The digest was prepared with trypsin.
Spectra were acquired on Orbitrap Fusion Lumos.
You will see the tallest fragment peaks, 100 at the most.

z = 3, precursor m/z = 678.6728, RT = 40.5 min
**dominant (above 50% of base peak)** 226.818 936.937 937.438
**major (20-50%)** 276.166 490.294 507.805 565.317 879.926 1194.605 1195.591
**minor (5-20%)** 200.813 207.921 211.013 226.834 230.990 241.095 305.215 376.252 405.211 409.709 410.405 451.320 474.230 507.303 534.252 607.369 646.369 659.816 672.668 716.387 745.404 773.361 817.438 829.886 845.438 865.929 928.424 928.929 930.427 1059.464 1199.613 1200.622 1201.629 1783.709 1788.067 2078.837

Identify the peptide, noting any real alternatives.
[TMTpro]-ANPEQ[Deamidated]LEEQREETR (0.99)

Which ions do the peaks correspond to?
276.166 -> y2 | 305.215 -> tag ion | 376.252 -> b1 | 405.211 -> y3 | 409.709 -> y6^2 | 474.230 -> y7^2 | 490.294 -> b2 | 534.252 -> y4 | 659.816 -> y10^2 | 672.668 -> p-H2O^3 | 716.387 -> b4 | 817.438 -> a5 | 829.886 -> y13^2 | 845.438 -> b5 | 879.926 -> b12^2 | 930.427 -> y7-NH3 | 1059.464 -> y8-NH3

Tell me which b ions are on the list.
b1, b2, b4, b5 and b12.

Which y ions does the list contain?
y2, y3, y4, y6, y7, y10 and y13.